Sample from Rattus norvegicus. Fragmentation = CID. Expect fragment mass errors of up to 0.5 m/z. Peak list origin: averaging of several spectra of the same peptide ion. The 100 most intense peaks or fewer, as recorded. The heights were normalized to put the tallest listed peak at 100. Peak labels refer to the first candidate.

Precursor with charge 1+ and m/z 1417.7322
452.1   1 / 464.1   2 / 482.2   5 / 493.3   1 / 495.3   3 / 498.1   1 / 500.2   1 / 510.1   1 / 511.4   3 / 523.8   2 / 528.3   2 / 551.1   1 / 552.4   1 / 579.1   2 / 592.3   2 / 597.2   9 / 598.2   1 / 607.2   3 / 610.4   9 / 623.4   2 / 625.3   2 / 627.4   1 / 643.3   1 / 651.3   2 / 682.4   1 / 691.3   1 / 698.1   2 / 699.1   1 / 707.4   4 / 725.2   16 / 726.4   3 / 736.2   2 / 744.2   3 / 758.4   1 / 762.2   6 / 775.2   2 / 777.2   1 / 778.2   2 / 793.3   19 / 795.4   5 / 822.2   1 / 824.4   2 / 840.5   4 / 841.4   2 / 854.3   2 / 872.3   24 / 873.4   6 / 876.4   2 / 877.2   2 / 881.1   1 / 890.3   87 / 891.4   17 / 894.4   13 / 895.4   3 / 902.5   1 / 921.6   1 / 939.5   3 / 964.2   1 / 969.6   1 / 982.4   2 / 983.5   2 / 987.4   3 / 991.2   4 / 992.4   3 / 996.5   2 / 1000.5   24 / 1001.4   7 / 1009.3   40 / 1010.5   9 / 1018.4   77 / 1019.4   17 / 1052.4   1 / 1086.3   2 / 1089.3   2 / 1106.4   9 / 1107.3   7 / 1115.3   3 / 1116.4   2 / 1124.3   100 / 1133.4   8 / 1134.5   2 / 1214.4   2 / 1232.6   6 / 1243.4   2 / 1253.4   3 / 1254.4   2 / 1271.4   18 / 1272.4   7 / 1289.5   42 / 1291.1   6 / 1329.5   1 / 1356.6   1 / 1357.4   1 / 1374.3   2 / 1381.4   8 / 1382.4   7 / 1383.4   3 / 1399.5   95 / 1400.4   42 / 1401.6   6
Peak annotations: 736.2: y(6)+, 793.3: y(7)+ +G, 890.3: y(8)+ +P, 1018.4: y(9)+ +K, 1133.4: y(10)+ +D, 894.4: b(9)+, 1009.3: b(10)+ +D, 1124.3: b(11)+ +D, 1271.4: b(12)+ +F, 872.3: y(8)-H2O+, 1000.5: y(9)-H2O+, 607.2: b(6)-H2O+, 1106.4: b(11)-H2O+, 597.2: a(6)+, 1399.5: prec-H2O+, 873.4: y(8)-H2O+ M+1, 891.4: y(8)+ M+1, 895.4: b(9)+ M+1, 1001.4: y(9)-H2O+ M+1, 1019.4: y(9)+ M+1, 1107.3: b(11)-H2O+ M+1, 1134.5: y(10)+ M+1, 1272.4: b(12)+ M+1
Interpretation: ANVDKPGLVDDFK (confidence 0.99)
Formula: C63H100N16O21
Calculated monoisotopic mass: 1416.7249 Da
Protein match: ATP synthase peripheral stalk subunit d, mitochondrial (Atp5pd, P31399)
Position in protein: 59-71
Species: Rattus norvegicus
Residues whose order the peaks leave open: A1-V3, L8-V9